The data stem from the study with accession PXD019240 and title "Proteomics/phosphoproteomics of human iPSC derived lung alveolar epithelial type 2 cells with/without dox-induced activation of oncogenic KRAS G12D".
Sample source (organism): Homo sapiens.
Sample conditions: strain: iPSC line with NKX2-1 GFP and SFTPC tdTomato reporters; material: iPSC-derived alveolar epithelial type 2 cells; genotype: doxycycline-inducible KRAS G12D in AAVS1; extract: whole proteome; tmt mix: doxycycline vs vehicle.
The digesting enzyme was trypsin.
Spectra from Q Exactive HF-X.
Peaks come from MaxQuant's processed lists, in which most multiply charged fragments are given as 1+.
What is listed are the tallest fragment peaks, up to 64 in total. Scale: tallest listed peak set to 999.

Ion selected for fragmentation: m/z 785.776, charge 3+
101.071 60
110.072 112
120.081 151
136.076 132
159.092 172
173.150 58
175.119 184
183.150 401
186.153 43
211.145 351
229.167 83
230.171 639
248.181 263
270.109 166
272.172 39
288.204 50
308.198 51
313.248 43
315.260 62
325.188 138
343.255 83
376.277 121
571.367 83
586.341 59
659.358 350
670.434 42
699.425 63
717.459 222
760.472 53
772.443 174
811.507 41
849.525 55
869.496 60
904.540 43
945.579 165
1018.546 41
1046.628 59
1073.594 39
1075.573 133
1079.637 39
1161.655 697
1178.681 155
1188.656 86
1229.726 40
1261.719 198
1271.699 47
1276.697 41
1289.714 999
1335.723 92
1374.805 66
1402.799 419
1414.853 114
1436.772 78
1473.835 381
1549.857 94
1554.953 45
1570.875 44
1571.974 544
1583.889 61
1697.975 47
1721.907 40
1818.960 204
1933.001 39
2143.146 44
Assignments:
- y1, 175.12
- y2, 272.17
- y7, 904.54
- y9, 1276.70
- y12, 1583.89
- b4, 659.36
- b5, 772.44
- b6, 869.50
- b8, 1079.64
- y8-NH3, 1073.59
- imm Y, 136.08
- imm W, 159.09
- cleaved tag, 230.17
First choice: K(+229.16)EGDLPPLWWYIVTRPR - moderate, 65% or (+229.16)-KEGDLPPLWWYIVTRPR - very weak, 20% or another sequence or form - very weak, 15%
Same sequence; the site is what is uncertain.
Protein match: NADH dehydrogenase [ubiquinone] 1 beta subcomplex subunit 9 (NDUFB9, Q9Y6M9)
Residues: 159-175
Organism: Homo sapiens
Observed mass: 2354.306 Da